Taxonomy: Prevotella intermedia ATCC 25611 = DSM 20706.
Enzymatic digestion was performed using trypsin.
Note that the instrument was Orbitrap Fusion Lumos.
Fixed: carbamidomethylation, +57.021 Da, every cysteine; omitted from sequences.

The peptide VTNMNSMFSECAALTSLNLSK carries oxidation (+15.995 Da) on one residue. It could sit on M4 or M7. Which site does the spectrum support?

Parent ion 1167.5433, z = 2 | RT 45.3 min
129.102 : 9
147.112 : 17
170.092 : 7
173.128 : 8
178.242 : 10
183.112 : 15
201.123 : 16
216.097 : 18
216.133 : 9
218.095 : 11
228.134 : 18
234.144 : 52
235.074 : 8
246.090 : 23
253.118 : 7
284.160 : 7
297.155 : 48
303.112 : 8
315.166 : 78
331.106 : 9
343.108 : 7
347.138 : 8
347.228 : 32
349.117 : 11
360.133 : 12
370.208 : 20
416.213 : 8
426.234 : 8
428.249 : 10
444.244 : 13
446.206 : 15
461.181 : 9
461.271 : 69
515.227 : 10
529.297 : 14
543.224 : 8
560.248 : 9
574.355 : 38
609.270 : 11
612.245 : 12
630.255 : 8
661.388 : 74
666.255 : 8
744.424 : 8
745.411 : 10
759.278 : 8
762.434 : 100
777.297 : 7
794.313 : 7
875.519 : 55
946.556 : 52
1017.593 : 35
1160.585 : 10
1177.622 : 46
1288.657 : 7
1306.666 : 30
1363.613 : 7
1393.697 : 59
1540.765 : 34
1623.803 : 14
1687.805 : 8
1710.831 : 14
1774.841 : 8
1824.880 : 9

M7, not M4, is consistent with b4 at 446.206, b5 at 560.248 and y15 at 1687.805. Answer: M7 (VTNMNSM[Oxidation]FSECAALTSLNLSK).

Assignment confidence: 0.99
Fragment matches: 147.11 (y1) | 234.14 (y2) | 347.23 (y3) | 461.27 (y4) | 574.36 (y5) | 661.39 (y6) | 762.43 (y7) | 875.52 (y8) | 946.56 (y9) | 1017.59 (y10) | 1177.62 (y11) | 1306.67 (y12) | 1393.70 (y13) | 1540.77 (y14) | 1687.81 (y15) | 1774.84 (y16) | 201.12 (b2) | 315.17 (b3) | 446.21 (b4) | 560.25 (b5) | 794.31 (b7) | 129.10 (y1-H2O) | 216.13 (y2-H2O) | 444.24 (y4-NH3) | 744.42 (y7-H2O) | 745.41 (y7-NH3) | 1288.66 (y12-H2O) | 1623.80 (y15-CH4SO) | 1710.83 (y16-CH4SO) | 1824.88 (y17-CH4SO) | 183.11 (b2-H2O) | 297.16 (b3-H2O) | 543.22 (b5-NH3) | 630.26 (b6-NH3) | 777.30 (b7-NH3) | 173.13 (a2) | 216.10 (internal-TN) | 218.10 (internal-NM-CO) | 228.13 (internal-LN) | 235.07 (internal-SM[Oxidation]) | 246.09 (internal-NM) | 303.11 (internal-CAA) | 331.11 (internal-NSM[Oxidation]-H2O) | 347.14 (internal-TNM) | 349.12 (internal-NSM[Oxidation]) | 360.13 (internal-NMN) | 416.21 (internal-TSLN) | 428.25 (internal-SLNL) | 461.18 (internal-TNMN)